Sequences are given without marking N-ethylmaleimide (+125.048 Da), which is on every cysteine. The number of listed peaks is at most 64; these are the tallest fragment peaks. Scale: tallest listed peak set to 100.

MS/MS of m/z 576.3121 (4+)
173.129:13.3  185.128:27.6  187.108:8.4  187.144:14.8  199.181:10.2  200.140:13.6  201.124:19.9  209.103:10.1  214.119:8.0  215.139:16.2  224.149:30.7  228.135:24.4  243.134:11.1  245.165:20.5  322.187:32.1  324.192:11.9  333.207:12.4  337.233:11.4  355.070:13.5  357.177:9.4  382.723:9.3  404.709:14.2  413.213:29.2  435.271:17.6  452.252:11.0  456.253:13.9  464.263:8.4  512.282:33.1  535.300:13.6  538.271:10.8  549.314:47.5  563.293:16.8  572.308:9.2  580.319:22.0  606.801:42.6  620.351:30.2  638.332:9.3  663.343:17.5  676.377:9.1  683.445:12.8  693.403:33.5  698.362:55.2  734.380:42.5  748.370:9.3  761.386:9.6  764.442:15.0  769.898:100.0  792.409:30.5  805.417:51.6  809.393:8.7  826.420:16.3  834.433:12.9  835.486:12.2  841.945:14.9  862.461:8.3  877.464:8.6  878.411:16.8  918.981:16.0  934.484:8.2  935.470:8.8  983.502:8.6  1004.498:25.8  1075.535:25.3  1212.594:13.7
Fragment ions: {"y1+": 185.128, "y2+": 322.187, "y3+": 435.271, "y4+": 549.314, "y5+": 620.351, "y8+": 1004.498, "y9+": 1075.535, "y9++": 538.271, "y10+": 1212.594, "y10++": 606.801, "y11++": 663.343, "y13++": 734.380, "y14++": 769.898, "y15++": 805.417, "y17++": 918.981, "y18++": 983.502, "b2+": 224.149, "b3+": 337.233, "b5+": 580.319, "b6+": 693.403, "b7+": 764.442, "b7++": 382.723, "b8+": 835.486, "b15++": 792.409, "b16++": 841.945, "b17++": 877.464, "b18++": 934.484, "y14-NH3++": 761.386, "b5-NH3+": 563.293, "b6-NH3+": 676.377, "int. NL-CO": 200.140, "int. HA": 209.103, "int. AAA": 214.119, "int. IE-CO": 215.139, "int. NL": 228.135, "int. IE": 243.134, "int. IEN": 357.177}
Shortlist:
1. SK[Label:13C(6)15N(2)]IENLAAAALHAGCVANIHR[Label:13C(6)15N(4)]: near certain
Mods: a heavy SILAC label on K2 and a heavy SILAC label on R21
Molecular formula: C86[13C]12H162N26[15N]6O29S
Mass error: +2.7 ppm
Share of listed intensity explained: 67%
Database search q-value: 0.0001
From protein: Protein sly1 homolog (Slh, Q24179)
Position in protein: 114-134
Species: Drosophila melanogaster
Observed mass: 2301.219 Da

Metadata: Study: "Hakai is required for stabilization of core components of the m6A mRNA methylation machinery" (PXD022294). The sample under study is from Drosophila melanogaster. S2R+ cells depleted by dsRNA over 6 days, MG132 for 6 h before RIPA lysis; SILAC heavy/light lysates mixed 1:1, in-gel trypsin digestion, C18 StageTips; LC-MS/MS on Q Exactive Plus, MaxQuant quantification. Sample details: strain: S2R+; material: cells; silac mix: Hakai knockdown (heavy) vs lacZ control knockdown (light), forward. Digestion protease: trypsin. Tandem mass spectra were obtained on Q Exactive Plus by means of HCD fragmentation.